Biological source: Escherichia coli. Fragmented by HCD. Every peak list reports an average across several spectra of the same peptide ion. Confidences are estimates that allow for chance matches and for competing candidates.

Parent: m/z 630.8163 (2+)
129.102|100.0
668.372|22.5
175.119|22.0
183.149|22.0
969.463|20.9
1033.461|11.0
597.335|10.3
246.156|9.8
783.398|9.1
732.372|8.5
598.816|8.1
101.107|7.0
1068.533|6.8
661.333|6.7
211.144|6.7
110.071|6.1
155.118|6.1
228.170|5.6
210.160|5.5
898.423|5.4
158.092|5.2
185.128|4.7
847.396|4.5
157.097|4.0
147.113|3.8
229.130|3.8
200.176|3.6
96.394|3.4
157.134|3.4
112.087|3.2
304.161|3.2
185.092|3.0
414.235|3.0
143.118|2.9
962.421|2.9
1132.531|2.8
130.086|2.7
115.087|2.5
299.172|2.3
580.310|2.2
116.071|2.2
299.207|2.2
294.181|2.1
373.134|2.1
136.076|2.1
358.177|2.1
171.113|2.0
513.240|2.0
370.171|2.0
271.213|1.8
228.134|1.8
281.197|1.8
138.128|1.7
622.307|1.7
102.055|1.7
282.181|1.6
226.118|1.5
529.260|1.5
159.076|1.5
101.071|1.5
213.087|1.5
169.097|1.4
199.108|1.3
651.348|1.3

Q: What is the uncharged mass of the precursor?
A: Subtract 1.00728 from the m/z and multiply the result by 2: 1259.618 Da.

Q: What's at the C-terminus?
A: Arginine, R.

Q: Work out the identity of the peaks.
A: y_1 175.119 | y_2 304.161 | y_5 661.333 | y_6 732.372 | y_7 847.396 | y_8 962.421 | y_9 1033.461 | y_10 1132.531 | b_2 228.170 | b_3 299.207 | b_4 414.235 | b_5 529.260 | y_1-NH3 158.092 | y_5-CH4SO 597.335 | y_6-CH4SO 668.372 | y_6-NH3²⁺ 358.177 | y_7-CH4SO 783.398 | y_8-CH4SO 898.423 | y_9-CH4SO 969.463 | y_10-CH4SO 1068.533 | b_2-H2O 210.160 | b_2-NH3 211.144 | b_3-H2O 281.197 | b_3-NH3 282.181 | a_1 101.107 | a_2 200.176 | a_3 271.213 | parent-CH4SO²⁺ 598.816 | parent-NH3²⁺ 622.307 | int ADDA 373.134 | Imm-E 102.055 | Imm-R-NH3 112.087

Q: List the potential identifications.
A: {"KVADDAPLM(ox)ER": "confident, 99%"}